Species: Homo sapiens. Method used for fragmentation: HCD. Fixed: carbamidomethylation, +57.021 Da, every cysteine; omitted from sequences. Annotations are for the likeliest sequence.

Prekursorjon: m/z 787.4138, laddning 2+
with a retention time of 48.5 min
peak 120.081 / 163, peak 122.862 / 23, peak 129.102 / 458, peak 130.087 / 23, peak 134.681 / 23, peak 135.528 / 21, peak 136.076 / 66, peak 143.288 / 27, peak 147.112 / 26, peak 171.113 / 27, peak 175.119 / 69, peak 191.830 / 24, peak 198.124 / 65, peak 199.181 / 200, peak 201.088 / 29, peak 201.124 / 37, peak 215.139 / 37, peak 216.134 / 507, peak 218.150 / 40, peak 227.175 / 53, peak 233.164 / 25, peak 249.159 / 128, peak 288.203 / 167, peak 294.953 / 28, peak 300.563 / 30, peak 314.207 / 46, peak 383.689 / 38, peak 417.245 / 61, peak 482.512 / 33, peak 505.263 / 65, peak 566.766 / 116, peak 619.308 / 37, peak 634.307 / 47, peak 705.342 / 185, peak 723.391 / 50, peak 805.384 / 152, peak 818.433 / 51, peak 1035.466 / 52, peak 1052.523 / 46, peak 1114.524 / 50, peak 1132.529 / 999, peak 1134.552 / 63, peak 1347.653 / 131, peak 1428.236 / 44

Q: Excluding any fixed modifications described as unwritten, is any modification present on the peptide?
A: None.

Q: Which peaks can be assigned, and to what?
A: 175.119 -> y1, 198.124 -> int(SK-H2O), 199.181 -> a2, 201.124 -> int(IS), 216.134 -> int(SK), 227.175 -> b2, 288.203 -> y2, 314.207 -> b3, 417.245 -> y3, 566.766 -> y9^2, 619.308 -> y5, 805.384 -> y6, 1035.466 -> y8, 1114.524 -> y9-H2O, 1132.529 -> y9, 1347.653 -> y11

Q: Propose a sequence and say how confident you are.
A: {"LISKPTEWSDELR": "confident, 99%"}

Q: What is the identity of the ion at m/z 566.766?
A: Ion: y9^2. m/z: 566.766. Corresponds to the last 9 residues (PTEWSDELR), charge 2+.

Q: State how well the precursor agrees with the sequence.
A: The expected m/z is 787.4147, making the error -1.1 ppm.

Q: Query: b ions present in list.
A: b2 and b3.

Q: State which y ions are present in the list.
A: y1, y2, y3, y5, y6, y8, y9 and y11.